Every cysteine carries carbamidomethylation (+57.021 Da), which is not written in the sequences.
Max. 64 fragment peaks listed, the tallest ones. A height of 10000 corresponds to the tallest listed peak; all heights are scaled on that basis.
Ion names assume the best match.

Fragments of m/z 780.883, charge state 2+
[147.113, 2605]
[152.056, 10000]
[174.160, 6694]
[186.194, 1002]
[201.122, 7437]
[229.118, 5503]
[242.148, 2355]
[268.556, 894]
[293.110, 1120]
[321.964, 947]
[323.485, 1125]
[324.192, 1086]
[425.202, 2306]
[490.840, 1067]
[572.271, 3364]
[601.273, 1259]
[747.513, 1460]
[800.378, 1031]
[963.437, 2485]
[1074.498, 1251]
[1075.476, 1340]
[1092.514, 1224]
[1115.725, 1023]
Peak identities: 147.113 y(1) +K | 425.202 y(3) +YD | 572.271 y(4) +F | 800.378 y(6) +EV | 963.437 y(7) +Y | 229.118 b(2) +EV | 601.273 y(9)-H2O^2+ | 324.192 b(3)-H2O | 201.122 a(2) | 242.148 int(LQ) | 293.110 int(YE)
Top candidate: EVLQQYEVFYDK (prob. 0.99)
Mods: none
Formula: C73H105N15O23
Calculated mass: 1559.7508 Da
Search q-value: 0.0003
Neutral mass: 1559.751 Da
Stretches of unproven order: E1-V2, L3-Q5, E7-V8, Y10-D11

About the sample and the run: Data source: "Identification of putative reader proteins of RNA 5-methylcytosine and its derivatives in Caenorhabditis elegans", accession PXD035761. The sample derives from Caenorhabditis elegans. Experimental condition: material: whole worm lysate, RNA bait pulldown; time: gravid adult; medium: NGM plates with E. coli HB101. Proteolysis was carried out with trypsin. MS instrument: Q Exactive. Peaks come from MaxQuant's processed lists, in which most multiply charged fragments are given as 1+.